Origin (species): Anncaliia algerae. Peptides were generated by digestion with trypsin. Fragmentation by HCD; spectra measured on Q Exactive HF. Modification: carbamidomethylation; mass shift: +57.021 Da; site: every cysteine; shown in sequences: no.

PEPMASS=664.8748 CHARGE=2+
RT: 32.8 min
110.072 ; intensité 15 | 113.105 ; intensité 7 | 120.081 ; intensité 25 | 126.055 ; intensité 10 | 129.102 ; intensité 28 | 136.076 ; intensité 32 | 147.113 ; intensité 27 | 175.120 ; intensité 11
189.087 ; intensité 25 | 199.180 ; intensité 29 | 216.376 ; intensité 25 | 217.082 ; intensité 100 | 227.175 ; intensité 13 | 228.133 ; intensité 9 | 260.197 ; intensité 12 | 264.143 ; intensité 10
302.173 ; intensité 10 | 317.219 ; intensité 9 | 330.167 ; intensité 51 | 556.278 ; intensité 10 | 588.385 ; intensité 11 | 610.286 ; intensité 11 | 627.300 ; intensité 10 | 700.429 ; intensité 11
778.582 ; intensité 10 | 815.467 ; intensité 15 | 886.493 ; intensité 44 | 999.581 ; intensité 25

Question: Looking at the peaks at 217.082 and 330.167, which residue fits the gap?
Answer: Here the gap is 113.085, a match for leucine or isoleucine (L/I) with its residue mass of 113.084.

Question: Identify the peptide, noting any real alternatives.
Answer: SEIIADLNNVIK
Confidence: 99%
Close rivals: none in contention

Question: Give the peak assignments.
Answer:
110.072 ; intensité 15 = unknown | 113.105 ; intensité 7 = unknown | 120.081 ; intensité 25 = unknown | 126.055 ; intensité 10 = unknown | 129.102 ; intensité 28 = y1-H2O | 136.076 ; intensité 32 = unknown | 147.113 ; intensité 27 = y1 | 175.120 ; intensité 11 = unknown
189.087 ; intensité 25 = a2 | 199.180 ; intensité 29 = internal II-CO | 216.376 ; intensité 25 = unknown | 217.082 ; intensité 100 = b2 | 227.175 ; intensité 13 = internal II | 228.133 ; intensité 9 = internal LN | 260.197 ; intensité 12 = y2 | 264.143 ; intensité 10 = unknown
302.173 ; intensité 10 = a3 | 317.219 ; intensité 9 = unknown | 330.167 ; intensité 51 = b3 | 556.278 ; intensité 10 = unknown | 588.385 ; intensité 11 = unknown | 610.286 ; intensité 11 = unknown | 627.300 ; intensité 10 = unknown | 700.429 ; intensité 11 = y6
778.582 ; intensité 10 = unknown | 815.467 ; intensité 15 = y7 | 886.493 ; intensité 44 = y8 | 999.581 ; intensité 25 = y9